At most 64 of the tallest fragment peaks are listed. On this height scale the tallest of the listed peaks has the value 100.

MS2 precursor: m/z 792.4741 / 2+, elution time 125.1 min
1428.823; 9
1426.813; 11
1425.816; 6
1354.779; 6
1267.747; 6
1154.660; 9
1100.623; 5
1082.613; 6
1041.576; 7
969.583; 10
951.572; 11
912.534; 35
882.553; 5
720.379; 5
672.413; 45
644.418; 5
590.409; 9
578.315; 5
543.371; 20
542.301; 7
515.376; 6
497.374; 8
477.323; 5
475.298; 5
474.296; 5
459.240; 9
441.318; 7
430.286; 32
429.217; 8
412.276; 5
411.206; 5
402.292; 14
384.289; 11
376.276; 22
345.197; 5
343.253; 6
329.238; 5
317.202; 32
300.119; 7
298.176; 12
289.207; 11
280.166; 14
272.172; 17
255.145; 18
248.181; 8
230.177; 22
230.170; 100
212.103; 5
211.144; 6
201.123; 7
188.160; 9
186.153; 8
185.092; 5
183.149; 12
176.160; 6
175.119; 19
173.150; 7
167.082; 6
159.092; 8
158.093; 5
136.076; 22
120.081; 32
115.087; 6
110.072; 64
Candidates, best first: {"(+229.16)-SLIEPISMIVPR": "very high, 99%"}
Modifications: a TMT 6/10/11-plex tag on the N-terminus
Molecular formula: C69[13C]4H127N16[15N]O19S
Calculated monoisotopic mass: 1582.9319 Da
Mass error: +1.1 ppm
Matched intensity: 55%
Bonds covered: 9 of 11
Neutral mass: 1582.934 Da
What each peak is:
- 158.09: y1-NH3
- 175.12: y1
- 230.17: cleaved tag
- 255.15: y2-NH3
- 272.17: y2
- 280.17: internal PIS-H2O
- 289.21: a1
- 298.18: internal PIS
- 317.20: b1
- 402.29: a2
- 412.28: b2-H2O
- 429.22: internal PISM
- 430.29: b2
- 515.38: a3
- 542.30: internal PISMI
- 543.37: b3
- 644.42: a4
- 672.41: b4
- 882.55: b6
- 912.53: y8
- 951.57: b7-H2O
- 969.58: b7
- 1041.58: y9
- 1082.61: b8-H2O
- 1100.62: b8
- 1154.66: y10
- 1267.75: y11

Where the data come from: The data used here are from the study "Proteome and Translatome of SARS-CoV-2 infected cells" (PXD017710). Organism of origin: Homo sapiens. Conditions of this sample: run type: fraction series; material: cells; fraction: 7. Enzyme: trypsin. MS/MS on Q Exactive HF, fragmentation by HCD.